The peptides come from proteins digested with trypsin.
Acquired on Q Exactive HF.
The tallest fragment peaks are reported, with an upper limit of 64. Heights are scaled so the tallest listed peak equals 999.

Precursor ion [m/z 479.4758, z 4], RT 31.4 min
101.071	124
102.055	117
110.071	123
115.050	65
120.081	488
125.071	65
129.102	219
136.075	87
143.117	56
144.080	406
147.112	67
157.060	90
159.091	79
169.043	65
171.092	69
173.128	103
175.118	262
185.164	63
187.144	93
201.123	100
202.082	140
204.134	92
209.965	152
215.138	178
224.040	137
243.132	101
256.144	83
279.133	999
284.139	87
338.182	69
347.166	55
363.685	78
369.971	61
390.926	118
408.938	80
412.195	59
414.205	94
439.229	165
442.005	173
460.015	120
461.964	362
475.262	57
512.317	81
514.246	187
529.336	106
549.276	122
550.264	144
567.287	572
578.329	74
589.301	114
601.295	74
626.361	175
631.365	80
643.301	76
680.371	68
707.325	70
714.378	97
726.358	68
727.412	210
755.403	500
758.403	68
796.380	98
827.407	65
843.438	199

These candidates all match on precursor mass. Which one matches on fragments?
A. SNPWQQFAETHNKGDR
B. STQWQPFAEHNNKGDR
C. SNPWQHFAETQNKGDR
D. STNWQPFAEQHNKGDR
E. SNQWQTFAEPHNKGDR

The peptide is SNPWQQFAETHNKGDR (A). In terms of matched b and y ions, the counts are 11 for A, 5 for B, 6 for C, 8 for D and 8 for E.

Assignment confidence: 0.99
Assigned peaks: imm Q 101.071 | imm E 102.055 | imm H 110.071 | imm F 120.081 | y4^3 159.091 | y1 175.118 | b2 202.082 | y3 347.166 | y6^2 363.685 | PWQ internal 412.195 | y7^2 414.205 | y4 475.262 | y9^2 514.246 | y5 589.301 | y11-NH3^2 643.301 | y12-NH3^2 707.325 | y6 726.358 | y7 827.407